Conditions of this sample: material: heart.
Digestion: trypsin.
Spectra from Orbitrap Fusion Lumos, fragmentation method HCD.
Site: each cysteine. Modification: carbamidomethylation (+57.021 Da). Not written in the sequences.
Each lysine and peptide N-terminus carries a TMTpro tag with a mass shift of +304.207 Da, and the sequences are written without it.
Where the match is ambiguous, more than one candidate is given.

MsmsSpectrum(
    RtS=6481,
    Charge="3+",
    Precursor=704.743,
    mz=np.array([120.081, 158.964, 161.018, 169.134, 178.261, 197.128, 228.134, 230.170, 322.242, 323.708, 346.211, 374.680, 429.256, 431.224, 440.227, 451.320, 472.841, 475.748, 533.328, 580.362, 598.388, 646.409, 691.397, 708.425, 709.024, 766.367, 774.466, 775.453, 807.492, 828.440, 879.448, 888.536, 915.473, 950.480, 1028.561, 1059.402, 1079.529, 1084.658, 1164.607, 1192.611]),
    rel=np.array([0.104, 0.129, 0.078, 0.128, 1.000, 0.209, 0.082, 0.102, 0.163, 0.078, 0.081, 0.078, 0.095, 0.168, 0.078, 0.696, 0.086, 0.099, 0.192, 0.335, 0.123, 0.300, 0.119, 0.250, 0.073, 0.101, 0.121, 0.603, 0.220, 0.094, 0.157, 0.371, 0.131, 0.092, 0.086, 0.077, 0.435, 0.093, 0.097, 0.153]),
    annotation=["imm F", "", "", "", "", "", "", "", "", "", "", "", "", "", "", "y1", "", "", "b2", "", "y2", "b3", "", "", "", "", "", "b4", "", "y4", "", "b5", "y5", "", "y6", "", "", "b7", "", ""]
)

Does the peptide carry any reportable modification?
Yes. On the peptide: deamidation on Q4.

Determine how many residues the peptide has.
Peptide length = 13 residues.

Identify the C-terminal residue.
It is lysine (K).

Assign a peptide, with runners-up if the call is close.
LDIQ(deam)LPVISDDFK [99%]

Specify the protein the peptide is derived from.
Tripartite motif-containing protein 72 (Trim72, Q1XH17), residues 261 to 273.